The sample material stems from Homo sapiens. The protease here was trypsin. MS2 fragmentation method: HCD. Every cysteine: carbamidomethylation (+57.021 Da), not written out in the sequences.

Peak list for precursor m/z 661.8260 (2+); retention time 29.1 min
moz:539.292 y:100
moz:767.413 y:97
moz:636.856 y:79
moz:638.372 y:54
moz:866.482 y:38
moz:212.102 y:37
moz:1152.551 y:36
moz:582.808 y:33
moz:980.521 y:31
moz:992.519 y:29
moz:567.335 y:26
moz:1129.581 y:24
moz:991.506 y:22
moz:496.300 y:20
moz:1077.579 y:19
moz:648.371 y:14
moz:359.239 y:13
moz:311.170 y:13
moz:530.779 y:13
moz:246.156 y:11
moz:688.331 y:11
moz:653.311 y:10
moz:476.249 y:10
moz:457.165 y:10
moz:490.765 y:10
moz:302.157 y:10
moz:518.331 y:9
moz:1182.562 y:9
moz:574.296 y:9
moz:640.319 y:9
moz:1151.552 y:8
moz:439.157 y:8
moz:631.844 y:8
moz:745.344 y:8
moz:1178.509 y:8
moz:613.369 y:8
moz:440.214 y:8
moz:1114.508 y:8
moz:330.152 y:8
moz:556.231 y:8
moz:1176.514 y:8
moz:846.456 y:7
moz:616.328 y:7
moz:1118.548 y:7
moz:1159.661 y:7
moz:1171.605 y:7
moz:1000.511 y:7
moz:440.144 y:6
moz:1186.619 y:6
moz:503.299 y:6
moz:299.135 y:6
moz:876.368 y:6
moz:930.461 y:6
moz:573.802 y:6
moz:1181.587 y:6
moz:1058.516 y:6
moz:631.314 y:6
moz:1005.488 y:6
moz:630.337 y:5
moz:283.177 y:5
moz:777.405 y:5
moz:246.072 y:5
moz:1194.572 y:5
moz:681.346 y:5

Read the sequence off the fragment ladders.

Precursor neutral mass is 1321.637 Da (m/z 661.8260, charge state 2+).

We read the y series from the C-terminus, starting from water plus a proton (19.018):
y2 246.156: +227.138 = a gap consistent with A + R, or L/I + N, or Q + V
y3 359.239: +113.083 = L/I
y4 496.300: +137.061 = H
y5 567.335: +71.035 = A
y6 638.372: +71.037 = A
y7 767.413: +129.041 = E
y8 866.482: +99.069 = V
y9 980.521: +114.039 = N
y10 1077.579: +97.058 = P
From the final y ion to the full peptide (MH+): 245.07 = a gap consistent with M + N

b series (read from the N-terminus; start 1.007, a proton):
b2 246.072: +245.065 = a gap consistent with M + N
b4 457.165: +211.093 = a gap consistent with N + P
b5 556.231: +99.066 = V

These singly charged ions give only part of the sequence: (245.065 Da)PNVEAAHL(227.138 Da). Read L as L or I.

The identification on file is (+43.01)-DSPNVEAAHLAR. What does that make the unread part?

Gap 245.065 -> (+43.01)-DS (245.065)
Gap 227.138 -> AR (227.138)
The peptide's calculated mass is 1321.637 Da.

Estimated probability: 0.99
Fragment assignments: 246.156 y2; 359.239 y3; 496.300 y4; 567.335 y5; 638.372 y6; 767.413 y7; 866.482 y8; 980.521 y9; 490.765 y9++; 1077.579 y10; 539.292 y10++; 582.808 y11++; 246.072 b2; 457.165 b4; 556.231 b5; 530.779 y10-NH3++; 573.802 y11-H2O++; 574.296 y11-NH3++; 439.157 b4-H2O; 440.144 b4-NH3; 653.311 p-NH3++; 212.102 internal PN; 299.135 internal SPN; 311.170 internal PNV; 440.214 internal PNVE